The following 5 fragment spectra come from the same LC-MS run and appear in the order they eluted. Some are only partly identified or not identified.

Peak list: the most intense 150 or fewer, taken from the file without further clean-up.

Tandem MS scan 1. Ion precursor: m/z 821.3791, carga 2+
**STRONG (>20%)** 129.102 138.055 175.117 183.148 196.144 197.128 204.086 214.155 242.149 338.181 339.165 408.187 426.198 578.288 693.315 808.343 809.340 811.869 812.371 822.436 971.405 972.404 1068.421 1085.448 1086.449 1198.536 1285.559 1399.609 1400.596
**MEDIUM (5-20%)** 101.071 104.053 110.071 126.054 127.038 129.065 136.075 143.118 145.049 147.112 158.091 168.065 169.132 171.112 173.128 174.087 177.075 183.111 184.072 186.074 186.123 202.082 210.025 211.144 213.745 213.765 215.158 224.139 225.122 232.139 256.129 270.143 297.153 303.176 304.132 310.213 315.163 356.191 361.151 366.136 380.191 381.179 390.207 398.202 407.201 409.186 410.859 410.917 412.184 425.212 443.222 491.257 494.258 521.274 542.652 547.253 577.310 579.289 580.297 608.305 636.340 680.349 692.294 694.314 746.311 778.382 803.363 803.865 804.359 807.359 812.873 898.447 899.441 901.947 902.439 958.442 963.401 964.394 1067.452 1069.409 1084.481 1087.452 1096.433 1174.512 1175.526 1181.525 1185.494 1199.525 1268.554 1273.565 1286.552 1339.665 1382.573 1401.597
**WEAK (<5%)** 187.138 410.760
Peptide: QINSLNYDDSTSAGR at M+1
ID confidence: very high
Modifications: none | Protein match: WASH complex subunit strumpellin (DPMN_091660, A0A9D4L0X5) | Location: 65-79
Peak labels:
a1	101.071
internal-AG	129.065
imm. Y	136.075
y1-17	158.091
internal-NS-28	174.087
y1	175.117
internal-NS-18	184.072
internal-NS	202.082
a2	214.155
a2 isotope	215.158
b2-18	224.139
b2-17	225.122
y2	232.139
b2	242.149
internal-INS-18	297.153
y3	303.176
internal-INS	315.163
b3-18	338.181
b3-17	339.165
b3	356.191
y4	390.207
b4-18	425.212
b4-17	426.198
b4	443.222
y5	491.257
y6	578.288
y6 isotope	579.289
y6 2nd isotope	580.297
y7	693.315
y7 isotope	694.314
y8	808.343
y8 isotope	809.340
p-18^2+	811.869
p-18^2+ isotope	812.371
p-18^2+ 2nd isotope	812.873
y9	971.405
y9 isotope	972.404
y10-18	1067.452
y10-17	1068.421
y10	1085.448
y10 isotope	1086.449
y10 2nd isotope	1087.452
y11	1198.536
y12-17	1268.554
y12	1285.559
y12 isotope	1286.552
y13-17	1382.573
y13	1399.609

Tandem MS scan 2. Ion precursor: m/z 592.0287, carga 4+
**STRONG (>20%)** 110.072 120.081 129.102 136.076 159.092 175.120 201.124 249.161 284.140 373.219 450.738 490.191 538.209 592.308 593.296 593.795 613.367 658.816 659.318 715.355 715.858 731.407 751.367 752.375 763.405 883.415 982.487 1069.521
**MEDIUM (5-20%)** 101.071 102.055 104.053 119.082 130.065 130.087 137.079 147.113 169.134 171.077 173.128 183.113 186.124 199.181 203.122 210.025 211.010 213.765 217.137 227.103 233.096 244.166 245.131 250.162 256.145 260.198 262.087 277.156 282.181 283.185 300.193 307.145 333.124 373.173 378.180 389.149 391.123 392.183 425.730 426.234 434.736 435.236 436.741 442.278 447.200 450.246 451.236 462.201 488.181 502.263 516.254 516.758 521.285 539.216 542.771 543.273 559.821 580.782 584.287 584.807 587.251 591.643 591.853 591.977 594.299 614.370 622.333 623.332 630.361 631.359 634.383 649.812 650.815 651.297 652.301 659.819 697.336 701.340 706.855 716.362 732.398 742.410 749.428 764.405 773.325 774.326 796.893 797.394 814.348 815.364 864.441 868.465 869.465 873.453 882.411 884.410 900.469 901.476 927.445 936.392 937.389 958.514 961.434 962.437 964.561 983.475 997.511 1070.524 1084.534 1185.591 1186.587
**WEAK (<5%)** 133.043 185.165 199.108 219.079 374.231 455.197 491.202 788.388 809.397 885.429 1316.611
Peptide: SC[Propionamide]EVPWYIMTSEHTKEPTR
ID confidence: moderate
Peak labels:
imm. E	102.055
imm. M	104.053
imm. H	110.072
imm. Y	136.076
imm. Y isotope	137.079
imm. W	159.092
y1	175.120
b2	262.087
y3	373.219
b3	391.123
y7-18^2+	425.730
y7-18^2+ isotope	426.234
y7^2+	434.736
y7^2+ isotope	435.236
internal-PWY	447.200
a4	462.201
b4	490.191
y4	502.263
y9^2+	542.771
y9^2+ isotope	543.273
y10-18^2+	584.287
b5	587.251
y5	630.361
y5 isotope	631.359
y11-18^2+	649.812
y11^2+	658.816
y11^2+ isotope	659.318
y11^2+ 2nd isotope	659.819
y12-17^2+	706.855
y12^2+	715.355
y12^2+ isotope	715.858
y12^2+ 2nd isotope	716.362
y6	731.407
b6	773.325
b6 isotope	774.326
y13-17^2+	788.388
y13^2+	796.893
y13^2+ isotope	797.394
y7	868.465
y7 isotope	869.465
b7	936.392
b7 isotope	937.389
y8	997.511
y9	1084.534
y10	1185.591
y10 isotope	1186.587
y11	1316.611

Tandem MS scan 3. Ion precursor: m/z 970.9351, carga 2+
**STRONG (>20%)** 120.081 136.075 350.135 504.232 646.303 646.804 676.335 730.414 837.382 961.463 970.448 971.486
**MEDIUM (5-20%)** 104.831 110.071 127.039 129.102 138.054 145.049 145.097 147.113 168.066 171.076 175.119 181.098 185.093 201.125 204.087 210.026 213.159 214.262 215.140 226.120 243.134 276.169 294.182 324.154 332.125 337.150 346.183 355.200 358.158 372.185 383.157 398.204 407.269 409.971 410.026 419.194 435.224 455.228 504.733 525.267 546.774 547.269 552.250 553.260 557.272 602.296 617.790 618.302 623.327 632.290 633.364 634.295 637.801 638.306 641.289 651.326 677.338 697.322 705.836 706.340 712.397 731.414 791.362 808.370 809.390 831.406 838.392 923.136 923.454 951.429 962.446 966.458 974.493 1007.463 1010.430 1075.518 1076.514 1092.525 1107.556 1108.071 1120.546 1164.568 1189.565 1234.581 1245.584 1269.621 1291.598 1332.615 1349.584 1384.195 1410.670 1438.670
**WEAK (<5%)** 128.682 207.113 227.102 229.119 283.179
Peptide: FSDIEC[Carbamidomethyl]NTDEPPE[Methyl]VFK
ID confidence: moderate
Peak labels:
imm. F	120.081
y1-18	129.102
y1	147.113
a2	207.113
y2-18	276.169
y2	294.182
internal-EPP	324.154
b3-18	332.125
b3	350.135
internal-DIE	358.158
y5	633.364
y6-18	712.397
y6	730.414
y6 isotope	731.414
y8	974.493
y9	1075.518
y9 isotope	1076.514
y10	1189.565
y11	1349.584

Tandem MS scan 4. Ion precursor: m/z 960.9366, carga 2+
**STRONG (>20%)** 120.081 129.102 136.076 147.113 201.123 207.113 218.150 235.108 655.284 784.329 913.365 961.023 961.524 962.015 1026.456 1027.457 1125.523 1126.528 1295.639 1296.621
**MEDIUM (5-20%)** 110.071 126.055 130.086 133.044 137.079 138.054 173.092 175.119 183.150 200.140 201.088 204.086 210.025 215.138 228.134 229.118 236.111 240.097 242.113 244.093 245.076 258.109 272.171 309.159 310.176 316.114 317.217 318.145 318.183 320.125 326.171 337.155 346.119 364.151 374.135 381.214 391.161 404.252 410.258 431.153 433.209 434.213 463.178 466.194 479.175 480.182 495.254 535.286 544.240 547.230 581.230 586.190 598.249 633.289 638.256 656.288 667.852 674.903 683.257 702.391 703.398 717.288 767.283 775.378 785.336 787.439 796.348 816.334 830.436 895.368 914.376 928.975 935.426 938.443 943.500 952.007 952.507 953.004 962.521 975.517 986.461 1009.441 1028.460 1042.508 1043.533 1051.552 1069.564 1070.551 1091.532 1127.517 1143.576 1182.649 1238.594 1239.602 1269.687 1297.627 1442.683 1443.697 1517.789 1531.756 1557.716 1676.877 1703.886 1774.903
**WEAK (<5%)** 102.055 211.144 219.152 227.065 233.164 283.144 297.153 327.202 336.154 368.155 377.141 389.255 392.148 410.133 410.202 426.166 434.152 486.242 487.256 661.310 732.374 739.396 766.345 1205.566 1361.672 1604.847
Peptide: YAEDFGLVLEEC[Carbamidomethyl]NAYK
ID confidence: moderate
Peak labels:
imm. E	102.055
imm. F	120.081
y1-18	129.102
y1-17	130.086
imm. C(cam)	133.044
imm. Y	136.076
imm. Y isotope	137.079
y1	147.113
internal-AE-28	173.092
internal-AE	201.088
a2	207.113
internal-ED-18	227.065
b2	235.108
b2 isotope	236.111
internal-ED	245.076
y2	310.176
internal-AED	316.114
internal-FGL	318.183
internal-DFG	320.125
a3	336.154
internal-C[Carbamidomethyl]NA	346.119
b3	364.151
y3	381.214
internal-DFGL	433.209
internal-DFGL isotope	434.213
internal-AEDF	463.178
b4	479.175
b4 isotope	480.182
y4	495.254
y5-17	638.256
y5	655.284
y5 isotope	656.288
b6	683.257
y6	784.329
y6 isotope	785.336
b7	796.348
y7-18	895.368
y7	913.365
y7 isotope	914.376
y8-17	1009.441
y8	1026.456
y8 isotope	1027.457
y8 2nd isotope	1028.460
y9	1125.523
y9 isotope	1126.528
y10	1238.594
y10 isotope	1239.602
y11	1295.639
y12	1442.683
y12 isotope	1443.697
y13	1557.716

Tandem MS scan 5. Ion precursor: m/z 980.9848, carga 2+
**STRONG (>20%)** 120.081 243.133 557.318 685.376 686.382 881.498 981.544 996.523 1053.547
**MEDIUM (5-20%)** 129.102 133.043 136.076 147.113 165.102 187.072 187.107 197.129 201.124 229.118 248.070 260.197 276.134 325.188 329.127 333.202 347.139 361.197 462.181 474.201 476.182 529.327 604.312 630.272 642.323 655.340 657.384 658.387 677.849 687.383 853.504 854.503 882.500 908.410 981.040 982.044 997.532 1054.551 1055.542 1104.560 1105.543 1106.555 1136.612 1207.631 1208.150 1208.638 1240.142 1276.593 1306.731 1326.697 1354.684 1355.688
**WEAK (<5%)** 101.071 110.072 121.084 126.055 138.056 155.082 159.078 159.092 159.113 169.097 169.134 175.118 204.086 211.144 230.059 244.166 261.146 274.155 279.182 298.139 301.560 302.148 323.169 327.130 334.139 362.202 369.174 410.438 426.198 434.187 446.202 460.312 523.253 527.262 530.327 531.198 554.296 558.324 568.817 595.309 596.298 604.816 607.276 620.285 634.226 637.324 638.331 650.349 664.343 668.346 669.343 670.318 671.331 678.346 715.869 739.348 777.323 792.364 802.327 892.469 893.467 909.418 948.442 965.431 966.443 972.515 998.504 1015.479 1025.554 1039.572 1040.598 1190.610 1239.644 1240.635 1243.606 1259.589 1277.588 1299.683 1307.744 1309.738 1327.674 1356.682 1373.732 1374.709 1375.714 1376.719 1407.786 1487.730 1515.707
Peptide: RGFPVQPVN[Deamidated]GPGFC[Carbamidomethyl]SVEL
ID confidence: very high
Modifications: deamidation on N9 and carbamidomethylation on C14 | Protein match: Beta-hexosaminidase (DPMN_048373, A0A9D4DDB0) | Location: 529-546
Peak labels:
imm. Q	101.071
imm. F	120.081
imm. F isotope	121.084
imm. C(cam)	133.043
internal-GP	155.082
internal-SV-28	159.113
internal-SV-18	169.097
internal-PV-28	169.134
internal-SV	187.107
internal-PV	197.129
internal-VE-28	201.124
internal-VE	229.118
internal-C[Carbamidomethyl]S-18	230.059
y2-18	243.133
internal-C[Carbamidomethyl]S	248.070
y2	261.146
internal-GFP	302.148
internal-PVQ	325.188
internal-N[Deamidated]GPG	327.130
internal-C[Carbamidomethyl]SV-18	329.127
a3	333.202
internal-C[Carbamidomethyl]SV	347.139
b3	361.197
b3 isotope	362.202
internal-PVN[Deamidated]G	369.174
internal-PGFC[Carbamidomethyl]	462.181
internal-C[Carbamidomethyl]SVE	476.182
internal-PVN[Deamidated]GPG	523.253
a5	529.327
a5 isotope	530.327
b5	557.318
b5 isotope	558.324
b12-18^2+	595.309
b12^2+	604.312
b12^2+ isotope	604.816
y5	607.276
a6	657.384
a6 isotope	658.387
b6-17	668.346
b13^2+	677.849
b13^2+ isotope	678.346
b6	685.376
b6 isotope	686.382
b6 2nd isotope	687.383
b15-18^2+	792.364
a8	853.504
a8 isotope	854.503
b8	881.498
b8 isotope	882.500
y8	908.410
y8 isotope	909.418
y9	965.431
b9	996.523
b9 isotope	997.532
a10	1025.554
b10	1053.547
b10 isotope	1054.551
b12	1207.631
b12 isotope	1208.638
y12	1276.593
y12 isotope	1277.588
a13	1326.697
b13	1354.684
b13 isotope	1355.688
b13 2nd isotope	1356.682

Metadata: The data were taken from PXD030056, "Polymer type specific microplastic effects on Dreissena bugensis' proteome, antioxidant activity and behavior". Species sampled: Dreissena rostriformis bugensis. Conditions of this sample: material: digestive gland. Digestion protease: trypsin. Mass spectrometer used: Q Exactive HF-X.